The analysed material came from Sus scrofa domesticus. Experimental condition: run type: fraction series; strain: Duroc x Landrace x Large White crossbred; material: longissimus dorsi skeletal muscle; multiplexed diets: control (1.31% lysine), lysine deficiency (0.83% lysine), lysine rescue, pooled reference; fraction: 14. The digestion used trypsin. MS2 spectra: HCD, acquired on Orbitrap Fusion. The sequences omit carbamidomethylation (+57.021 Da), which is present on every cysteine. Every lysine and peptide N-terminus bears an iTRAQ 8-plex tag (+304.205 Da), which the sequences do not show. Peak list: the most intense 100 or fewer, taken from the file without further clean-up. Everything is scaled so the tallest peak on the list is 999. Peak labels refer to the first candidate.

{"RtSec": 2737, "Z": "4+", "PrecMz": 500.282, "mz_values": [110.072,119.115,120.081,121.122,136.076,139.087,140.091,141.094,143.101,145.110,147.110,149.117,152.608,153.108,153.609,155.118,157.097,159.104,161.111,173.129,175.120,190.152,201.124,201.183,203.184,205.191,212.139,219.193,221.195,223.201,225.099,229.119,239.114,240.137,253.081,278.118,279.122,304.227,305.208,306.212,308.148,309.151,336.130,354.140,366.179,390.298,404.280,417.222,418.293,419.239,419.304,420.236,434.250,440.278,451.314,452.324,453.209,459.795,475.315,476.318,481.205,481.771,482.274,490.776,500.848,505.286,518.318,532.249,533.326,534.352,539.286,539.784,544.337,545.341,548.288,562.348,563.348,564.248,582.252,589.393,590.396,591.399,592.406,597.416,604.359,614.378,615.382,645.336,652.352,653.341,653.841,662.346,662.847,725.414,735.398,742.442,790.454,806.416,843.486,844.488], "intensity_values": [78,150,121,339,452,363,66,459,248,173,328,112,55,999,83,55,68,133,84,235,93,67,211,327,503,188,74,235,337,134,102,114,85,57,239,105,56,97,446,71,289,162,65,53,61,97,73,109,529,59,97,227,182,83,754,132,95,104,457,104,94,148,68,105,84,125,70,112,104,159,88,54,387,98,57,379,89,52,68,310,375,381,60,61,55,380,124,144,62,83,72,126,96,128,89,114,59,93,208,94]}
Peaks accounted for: 110.07: immonium H | 119.12: tag reporter | 121.12: tag reporter | 136.08: immonium Y | 336.13: internal DHT-H2O | 354.14: internal DHT | 390.30: a1 | 418.29: b1 | 451.31: y1 | 475.32: b2 | 476.32: b2 M+1 | 481.21: internal DIDH | 481.77: y5-H2O(2+) | 482.27: y5-H2O(2+) M+1 | 490.78: y5(2+) | 534.35: a3 | 539.29: y6-H2O(2+) | 539.78: y6-H2O(2+) M+1 | 544.34: b3-H2O | 545.34: b3-H2O M+1 | 548.29: y6(2+) | 562.35: b3 | 563.35: b3 M+1 | 614.38: y2 | 615.38: y2 M+1 | 653.34: y8-H2O(2+) | 653.84: y8-H2O(2+) M+1 | 662.35: y8(2+) | 662.85: y8(2+) M+1 | 725.41: y3-NH3 | 742.44: y3 | 790.45: b5 | 843.49: y4 | 844.49: y4 M+1
First choice: LGSIDIDHTQYK [99%]
PTMs: only the fixed ones
Monoisotopic mass: 1997.1043 Da
Backbone bonds with an ion: 11 of 11
Precursor neutral mass: 1997.099 Da
Peptide ends: one end was not made by the enzyme
Order not shown by the fragments: none